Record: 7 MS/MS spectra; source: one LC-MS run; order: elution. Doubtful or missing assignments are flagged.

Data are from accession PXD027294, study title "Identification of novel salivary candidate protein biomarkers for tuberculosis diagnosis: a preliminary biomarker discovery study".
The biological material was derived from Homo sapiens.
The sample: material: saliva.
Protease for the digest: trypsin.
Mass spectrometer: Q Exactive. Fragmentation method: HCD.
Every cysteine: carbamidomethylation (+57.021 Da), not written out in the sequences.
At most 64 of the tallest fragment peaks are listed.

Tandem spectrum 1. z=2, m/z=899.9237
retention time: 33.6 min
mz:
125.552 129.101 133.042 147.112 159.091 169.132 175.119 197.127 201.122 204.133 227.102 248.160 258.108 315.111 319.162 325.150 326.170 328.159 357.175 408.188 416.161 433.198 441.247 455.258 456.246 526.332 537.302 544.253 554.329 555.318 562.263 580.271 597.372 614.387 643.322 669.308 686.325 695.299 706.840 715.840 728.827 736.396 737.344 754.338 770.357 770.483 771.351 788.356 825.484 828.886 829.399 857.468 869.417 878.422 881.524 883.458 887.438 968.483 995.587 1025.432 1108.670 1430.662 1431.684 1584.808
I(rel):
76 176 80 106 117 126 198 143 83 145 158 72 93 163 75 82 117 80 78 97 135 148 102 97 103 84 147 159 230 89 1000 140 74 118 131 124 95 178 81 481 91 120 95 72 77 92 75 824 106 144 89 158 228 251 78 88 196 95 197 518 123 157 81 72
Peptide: [+43.0058]-VPEPGCTKVPEPGCTK - 0.75; or VPEPGCTK[+43.0058]VPEPGCTK - 0.15
Positional isomers that this scan does not fully resolve.
Source protein: Small proline-rich protein 3 (SPRR3, Q9UBC9); Neutral mass: 1797.833 Da
Labelled peaks for the leading candidate:
y1-H2O 129.10
imm(C(cam)) 133.04
y1 147.11
y2 248.16
int(PGC) 315.11
int(VPE) 326.17
y3 408.19
int(PGCT) 416.16
y5-H2O 544.25
y5 562.26
int(PGCTKV) 643.32
y13-H2O^2+ 706.84
y13^2+ 715.84
y14-H2O^2+ 771.35
y7 788.36
y15^2+ 828.89
y8-H2O 869.42
y13 1430.66

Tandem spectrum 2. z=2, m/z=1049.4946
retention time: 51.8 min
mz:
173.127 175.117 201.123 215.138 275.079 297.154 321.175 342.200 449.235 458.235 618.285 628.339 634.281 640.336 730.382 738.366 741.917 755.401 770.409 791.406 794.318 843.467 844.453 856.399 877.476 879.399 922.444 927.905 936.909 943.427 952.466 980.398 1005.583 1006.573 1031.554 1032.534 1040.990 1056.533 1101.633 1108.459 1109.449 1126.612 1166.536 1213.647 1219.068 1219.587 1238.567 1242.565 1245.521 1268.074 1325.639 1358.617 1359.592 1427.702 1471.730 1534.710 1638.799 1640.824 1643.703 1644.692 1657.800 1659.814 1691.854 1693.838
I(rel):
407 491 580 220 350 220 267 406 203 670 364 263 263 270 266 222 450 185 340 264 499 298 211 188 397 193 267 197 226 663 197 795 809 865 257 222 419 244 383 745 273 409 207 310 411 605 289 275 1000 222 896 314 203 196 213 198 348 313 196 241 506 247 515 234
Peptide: ILDLGNNIHQWCGSNSNR - 0.99
Molecular formula: C87H136N30O29S; Intensity explained: 23%; Backbone bonds with an ion: 9 of 17; Source protein: Gelsolin (GSN, P06396); Neutral mass: 2096.975 Da; Peptide ends: one end was not made by the enzyme
Labelled peaks:
y1 175.12
b3 342.20
y6 634.28
y7 794.32
y16-NH3^2+ 927.91
y8 980.40
parent-NH3^2+ 1040.99
y9 1108.46
y10 1245.52
y11 1358.62
y14 1643.70

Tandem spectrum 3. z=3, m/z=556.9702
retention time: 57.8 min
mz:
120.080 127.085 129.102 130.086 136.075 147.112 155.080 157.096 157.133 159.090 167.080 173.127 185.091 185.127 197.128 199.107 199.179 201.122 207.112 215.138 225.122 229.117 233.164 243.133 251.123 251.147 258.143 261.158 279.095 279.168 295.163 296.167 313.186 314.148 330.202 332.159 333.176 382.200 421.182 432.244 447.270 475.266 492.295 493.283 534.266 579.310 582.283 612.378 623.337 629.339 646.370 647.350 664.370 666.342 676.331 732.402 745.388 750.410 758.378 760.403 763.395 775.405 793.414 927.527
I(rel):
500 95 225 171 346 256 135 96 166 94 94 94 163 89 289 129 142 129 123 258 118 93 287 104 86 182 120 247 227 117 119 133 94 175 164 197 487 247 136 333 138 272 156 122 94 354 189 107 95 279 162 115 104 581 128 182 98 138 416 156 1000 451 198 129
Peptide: ELLHK[+43.0058]ELPSFVGEK - 0.90
Molecular formula: C76H121N19O23; Intensity explained: 55%; Backbone bonds with an ion: 9 of 13; Source protein: Protein S100-A2 (S100A2, P29034); Neutral mass: 1667.889 Da
Labelled peaks:
imm(F) 120.08
y1-H2O 129.10
y1-NH3 130.09
y1 147.11
int(VG) 157.10
int(PS-H2O) 167.08
int(PS) 185.09
a2 215.14
b2-H2O 225.12
b2 243.13
int(LH) 251.15
y2-H2O 258.14
int(PSF-H2O) 314.15
int(PSF) 332.16
y3 333.18
y7^2+ 382.20
y4 432.24
b4-H2O 475.27
y5 579.31
b5-H2O 646.37
b5-NH3 647.35
b5 664.37
y6 666.34
y7-H2O 745.39
y7 763.40
b6-H2O 775.41
b6 793.41

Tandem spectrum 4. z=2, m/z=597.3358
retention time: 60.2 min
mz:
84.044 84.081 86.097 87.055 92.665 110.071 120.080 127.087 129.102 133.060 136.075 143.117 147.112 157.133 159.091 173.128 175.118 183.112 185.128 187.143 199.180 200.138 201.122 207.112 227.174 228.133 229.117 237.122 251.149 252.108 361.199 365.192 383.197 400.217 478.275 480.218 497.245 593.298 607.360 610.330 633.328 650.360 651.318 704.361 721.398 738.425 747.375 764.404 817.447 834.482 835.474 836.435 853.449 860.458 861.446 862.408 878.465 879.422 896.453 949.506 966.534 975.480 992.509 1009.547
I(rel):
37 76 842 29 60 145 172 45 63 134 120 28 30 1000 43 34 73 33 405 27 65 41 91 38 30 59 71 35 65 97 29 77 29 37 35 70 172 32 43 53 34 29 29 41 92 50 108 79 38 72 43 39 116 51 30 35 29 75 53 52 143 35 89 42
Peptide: unknown
Neutral mass: 1192.657 Da

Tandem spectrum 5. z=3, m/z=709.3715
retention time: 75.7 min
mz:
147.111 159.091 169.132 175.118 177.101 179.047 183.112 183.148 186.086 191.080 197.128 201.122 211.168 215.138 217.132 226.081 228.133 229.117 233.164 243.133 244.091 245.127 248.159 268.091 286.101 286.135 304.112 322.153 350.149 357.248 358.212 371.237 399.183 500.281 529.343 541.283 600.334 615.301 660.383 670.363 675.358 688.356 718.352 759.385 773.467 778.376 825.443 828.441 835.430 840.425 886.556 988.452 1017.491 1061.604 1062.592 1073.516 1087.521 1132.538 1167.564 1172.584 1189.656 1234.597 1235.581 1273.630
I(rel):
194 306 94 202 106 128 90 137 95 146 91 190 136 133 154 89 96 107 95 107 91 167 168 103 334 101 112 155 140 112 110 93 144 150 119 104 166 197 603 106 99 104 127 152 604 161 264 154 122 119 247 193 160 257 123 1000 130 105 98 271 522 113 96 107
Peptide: K[+43.0058]PVNVQMLFSNPLDEPVR - 0.40
Neutral mass: 2125.093 Da
Labelled peaks:
y1 175.12
y3 371.24
y4 500.28
y5 615.30
y7 825.44
b7 840.43

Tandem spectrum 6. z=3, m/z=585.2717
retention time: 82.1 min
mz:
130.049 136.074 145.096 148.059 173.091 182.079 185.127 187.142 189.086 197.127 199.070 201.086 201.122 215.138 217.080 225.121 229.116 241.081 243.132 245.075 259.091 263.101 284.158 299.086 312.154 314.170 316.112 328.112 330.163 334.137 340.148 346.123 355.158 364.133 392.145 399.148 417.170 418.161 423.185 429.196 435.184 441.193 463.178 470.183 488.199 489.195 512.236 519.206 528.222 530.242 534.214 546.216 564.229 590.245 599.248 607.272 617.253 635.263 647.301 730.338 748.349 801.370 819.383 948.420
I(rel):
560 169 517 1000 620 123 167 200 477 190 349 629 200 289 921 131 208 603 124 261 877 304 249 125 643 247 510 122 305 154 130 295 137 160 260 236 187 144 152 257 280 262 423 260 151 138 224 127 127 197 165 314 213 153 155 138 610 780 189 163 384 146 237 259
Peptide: TAFDEAIAELDTLSEE - 0.99
Molecular formula: C75H116N16O32; Intensity explained: 55%; Backbone bonds with an ion: 9 of 15; Source protein: 14-3-3 protein zeta/delta (YWHAZ, P63104); Neutral mass: 1752.793 Da; Peptide ends: one end was not made by the enzyme
Labelled peaks:
y1-H2O 130.05
a2 145.10
y1 148.06
b2 173.09
y2-H2O 259.09
int(LDT-H2O) 312.15
int(EAI) 314.17
int(DEA) 316.11
int(LDT) 330.16
int(AFD) 334.14
y3-H2O 346.12
y3 364.13
int(FDE) 392.15
b4-H2O 417.17
int(DEAI) 429.20
b4 435.18
int(AFDE) 463.18
b5-H2O 546.22
b5 564.23
a6 607.27
b6-H2O 617.25
b6 635.26
b7-H2O 730.34
b7 748.35
b8-H2O 801.37
b8 819.38
b9 948.42

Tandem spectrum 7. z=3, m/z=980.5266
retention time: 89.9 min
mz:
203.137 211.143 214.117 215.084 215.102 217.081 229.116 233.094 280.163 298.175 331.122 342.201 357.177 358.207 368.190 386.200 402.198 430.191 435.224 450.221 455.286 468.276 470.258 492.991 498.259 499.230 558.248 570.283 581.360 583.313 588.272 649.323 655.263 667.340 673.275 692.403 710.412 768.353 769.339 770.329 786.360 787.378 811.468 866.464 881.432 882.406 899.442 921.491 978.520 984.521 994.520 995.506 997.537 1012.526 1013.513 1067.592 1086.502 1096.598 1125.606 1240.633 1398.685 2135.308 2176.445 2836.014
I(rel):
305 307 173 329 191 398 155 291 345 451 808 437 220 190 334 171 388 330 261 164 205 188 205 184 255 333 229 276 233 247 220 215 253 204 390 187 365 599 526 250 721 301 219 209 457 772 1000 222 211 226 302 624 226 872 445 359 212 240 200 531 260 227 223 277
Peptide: SENVQDLLLLDVAPLSLGLETAGGVMTAL - 0.90
Molecular formula: C129H219N31O44S; Intensity explained: 65%; Backbone bonds with an ion: 12 of 28; Source protein: Heat shock 70 kDa protein 1A (HSPA1A, P0DMV8); Neutral mass: 2938.558 Da; Peptide ends: one end was not made by the enzyme
Labelled peaks:
y2 203.14
int(PL) 211.14
int(NV) 214.12
int(MT-H2O) 215.08
int(DV) 215.10
b2 217.08
int(DL) 229.12
int(MT) 233.09
int(PLS-H2O) 280.16
int(PLS) 298.18
b3 331.12
int(DLL) 342.20
int(QDL) 357.18
a4 402.20
b4 430.19
y4 435.22
int(DLLL) 455.29
int(PLSLG) 468.28
int(QDLL) 470.26
b5 558.25
int(PLSLGL) 581.36
b6-H2O 655.26
b6 673.28
b7-H2O 768.35
b7-NH3 769.34
b7 786.36
b8-H2O 881.43
b8-NH3 882.41
b8 899.44
b9-H2O 994.52
b9-NH3 995.51
b9 1012.53
b10 1125.61
b11 1240.63